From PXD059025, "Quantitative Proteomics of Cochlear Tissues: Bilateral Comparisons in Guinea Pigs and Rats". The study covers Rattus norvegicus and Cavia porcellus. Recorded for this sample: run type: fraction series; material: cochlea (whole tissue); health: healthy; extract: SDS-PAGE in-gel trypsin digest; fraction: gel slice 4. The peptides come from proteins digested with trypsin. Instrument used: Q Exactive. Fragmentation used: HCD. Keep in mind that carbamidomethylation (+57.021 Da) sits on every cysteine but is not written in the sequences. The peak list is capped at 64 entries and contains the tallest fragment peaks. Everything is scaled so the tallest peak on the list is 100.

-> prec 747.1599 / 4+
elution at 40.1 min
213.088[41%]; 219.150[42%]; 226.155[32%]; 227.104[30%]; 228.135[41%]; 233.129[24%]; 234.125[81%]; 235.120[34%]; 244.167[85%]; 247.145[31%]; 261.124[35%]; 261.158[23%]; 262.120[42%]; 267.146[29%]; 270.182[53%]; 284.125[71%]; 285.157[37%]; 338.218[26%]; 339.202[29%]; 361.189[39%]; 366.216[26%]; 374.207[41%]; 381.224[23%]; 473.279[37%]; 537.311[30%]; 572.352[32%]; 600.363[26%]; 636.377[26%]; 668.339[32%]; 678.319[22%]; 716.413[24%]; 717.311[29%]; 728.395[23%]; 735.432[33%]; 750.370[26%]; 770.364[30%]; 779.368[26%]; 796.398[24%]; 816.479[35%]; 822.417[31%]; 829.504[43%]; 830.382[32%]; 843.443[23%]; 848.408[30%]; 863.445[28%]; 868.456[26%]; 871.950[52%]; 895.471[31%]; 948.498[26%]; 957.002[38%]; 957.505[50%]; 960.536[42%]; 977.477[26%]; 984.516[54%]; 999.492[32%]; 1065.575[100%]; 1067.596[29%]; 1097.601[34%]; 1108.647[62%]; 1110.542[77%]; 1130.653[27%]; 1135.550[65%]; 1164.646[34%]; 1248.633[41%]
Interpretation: NFVGKVALMLGIGTEGPHVGLVQASEHPK
Certainty: confident, 99%
Also possible: none
Mods: none
Theoretical neutral mass: 2984.5906 Da
Intensity explained: 47%
Protein: Cochlin (COCH, P84552)
Species: Cavia porcellus
Observed mass: 2984.610 Da
Peak assignments: y2-H2O = 226.155; int GIG = 228.135; a2 = 234.125; y2 = 244.167; b2 = 262.120; int VGL = 270.182; int EGP = 284.125; b3 = 361.189; y3 = 381.224; b10 2+ = 537.311; y6 = 668.339; b7 = 716.413; y14 2+ = 728.395; y7-NH3 = 779.368; y7 = 796.398; b8 = 829.504; y16 2+ = 843.443; y17-NH3 2+ = 863.445; y17 2+ = 871.950; y8 = 895.471; y19-NH3 2+ = 948.498; y19 2+ = 957.002; y19 2+ iso1 = 957.505; b9 = 960.536; y10 = 1065.575; b11 = 1130.653; y11 = 1164.646